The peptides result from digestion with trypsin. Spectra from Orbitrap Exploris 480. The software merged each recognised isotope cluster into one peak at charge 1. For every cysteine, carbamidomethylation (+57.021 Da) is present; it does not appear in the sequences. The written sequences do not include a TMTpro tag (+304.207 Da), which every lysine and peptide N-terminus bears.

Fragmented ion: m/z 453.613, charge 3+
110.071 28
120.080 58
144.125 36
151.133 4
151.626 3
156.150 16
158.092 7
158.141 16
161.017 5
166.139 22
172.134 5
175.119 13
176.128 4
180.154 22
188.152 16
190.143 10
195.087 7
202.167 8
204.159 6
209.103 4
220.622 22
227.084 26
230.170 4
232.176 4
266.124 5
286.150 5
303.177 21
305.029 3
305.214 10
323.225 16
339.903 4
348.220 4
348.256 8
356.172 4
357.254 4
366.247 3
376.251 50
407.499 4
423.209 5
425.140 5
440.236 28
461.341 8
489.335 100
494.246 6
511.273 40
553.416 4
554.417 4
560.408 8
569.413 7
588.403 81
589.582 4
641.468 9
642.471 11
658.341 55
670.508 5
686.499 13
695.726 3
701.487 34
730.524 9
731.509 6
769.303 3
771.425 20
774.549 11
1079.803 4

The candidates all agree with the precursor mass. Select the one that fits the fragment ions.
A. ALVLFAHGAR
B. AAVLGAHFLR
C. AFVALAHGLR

Pick A, ALVLFAHGAR. Number of matched b and y ions: 11 for A, 2 for B and 2 for C.

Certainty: very strong, 99%
Annotated peaks: y1 at 175.119; y3 at 303.177; y4 at 440.236; y4^2 at 220.622; y5 at 511.273; y6 at 658.341; y7 at 771.425; b1 at 376.251; b2 at 489.335; b3 at 588.403; b4 at 701.487; y1-NH3 at 158.092; y3-NH3 at 286.150; y4-NH3 at 423.209; y5-NH3 at 494.246; a1 at 348.256; a2 at 461.341; a3 at 560.408; int. HG at 195.087; int. AH at 209.103; int. AHG at 266.124; int. FAH at 356.172; Imm-H at 110.071; Imm-F at 120.080; tag ion at 305.214